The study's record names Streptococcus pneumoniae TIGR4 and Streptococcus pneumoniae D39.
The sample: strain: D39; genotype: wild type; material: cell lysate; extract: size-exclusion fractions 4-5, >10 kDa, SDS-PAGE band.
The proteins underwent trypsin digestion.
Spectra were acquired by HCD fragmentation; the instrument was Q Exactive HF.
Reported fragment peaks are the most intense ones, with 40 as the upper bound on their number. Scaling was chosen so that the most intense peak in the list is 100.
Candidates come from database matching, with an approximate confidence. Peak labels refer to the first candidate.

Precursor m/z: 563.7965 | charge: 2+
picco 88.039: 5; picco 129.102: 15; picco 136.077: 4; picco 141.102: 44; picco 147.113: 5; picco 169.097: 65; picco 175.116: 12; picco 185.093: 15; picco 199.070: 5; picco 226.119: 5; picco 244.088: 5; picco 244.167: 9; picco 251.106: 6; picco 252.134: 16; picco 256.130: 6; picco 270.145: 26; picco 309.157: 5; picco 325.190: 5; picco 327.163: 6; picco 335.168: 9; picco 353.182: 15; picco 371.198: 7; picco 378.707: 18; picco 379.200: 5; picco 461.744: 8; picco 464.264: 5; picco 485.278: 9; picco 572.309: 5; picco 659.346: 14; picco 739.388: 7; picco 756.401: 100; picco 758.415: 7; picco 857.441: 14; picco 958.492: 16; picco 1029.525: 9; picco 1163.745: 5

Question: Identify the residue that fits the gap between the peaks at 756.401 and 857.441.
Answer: The gap comes to 101.040. The residue that fits is threonine (T), residue mass 101.048.

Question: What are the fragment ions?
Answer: {"a2": 141.102, "b2": 169.097, "y1": 175.116, "int. PS": 185.093, "b3-H2O": 252.134, "b3": 270.145, "b4-H2O": 353.182, "b4": 371.198, "y7²⁺": 378.707, "y4": 485.278, "y5": 572.309, "y6": 659.346, "y7-NH3": 739.388, "y7": 756.401, "y8": 857.441, "y9": 958.492, "y10": 1029.525}

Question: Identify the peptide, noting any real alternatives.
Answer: PATTPSSPNVR
Probability correct: 0.99

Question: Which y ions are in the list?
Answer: y1, y4, y5, y6, y7, y8, y9 and y10.

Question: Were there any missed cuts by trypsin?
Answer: No.